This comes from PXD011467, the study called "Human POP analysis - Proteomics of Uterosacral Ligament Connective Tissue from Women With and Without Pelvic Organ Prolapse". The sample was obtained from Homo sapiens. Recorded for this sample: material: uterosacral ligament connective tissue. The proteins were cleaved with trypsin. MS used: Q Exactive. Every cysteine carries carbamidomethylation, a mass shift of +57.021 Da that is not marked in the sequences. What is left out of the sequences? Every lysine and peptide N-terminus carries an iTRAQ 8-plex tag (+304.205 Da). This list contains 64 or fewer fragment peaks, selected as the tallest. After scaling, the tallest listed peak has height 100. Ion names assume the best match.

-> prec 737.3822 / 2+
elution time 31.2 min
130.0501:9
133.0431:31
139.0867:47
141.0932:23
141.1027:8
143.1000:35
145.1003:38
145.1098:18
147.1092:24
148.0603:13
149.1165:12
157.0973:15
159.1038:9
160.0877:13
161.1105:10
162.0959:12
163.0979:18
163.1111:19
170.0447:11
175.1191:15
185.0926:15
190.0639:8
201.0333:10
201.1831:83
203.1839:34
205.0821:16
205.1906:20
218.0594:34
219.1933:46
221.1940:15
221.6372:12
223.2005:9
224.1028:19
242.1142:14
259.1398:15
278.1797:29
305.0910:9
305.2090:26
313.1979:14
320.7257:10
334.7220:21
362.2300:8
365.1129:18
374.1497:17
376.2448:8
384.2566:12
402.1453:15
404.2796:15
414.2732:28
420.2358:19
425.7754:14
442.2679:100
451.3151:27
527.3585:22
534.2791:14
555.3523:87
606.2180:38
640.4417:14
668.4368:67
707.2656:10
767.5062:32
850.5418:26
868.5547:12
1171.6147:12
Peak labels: y1 +E 148.0603, y2 +G 205.0821, y3 +C 365.1129, y6 +PSG 606.2180, y7 +T 707.2656, b1 +H 442.2679, b2 +L 555.3523, b3 +I 668.4368, b4 +V 767.5062, b5 +T 868.5547, y1-H2O 130.0501, b5-H2O 850.5418, b5-H2O(2+) 425.7754, a1 414.2732, a2 527.3585, a3 640.4417, internal-PSG-H2O 224.1028, internal-PSG 242.1142, internal-SGC 305.0910, internal-PSGC 402.1453, imm. C(cam) 133.0431
Candidate sequences:
1. HLIVTPSGCGE	very strong
PTMs: only the fixed ones
Molecular formula: C56[13C]7H104N17[15N]O20S
Calculated monoisotopic mass: 1472.7600 Da
Error: -6.9 ppm
Measured neutral mass: 1472.750 Da
Order not fixed by the main ion series: P6-G8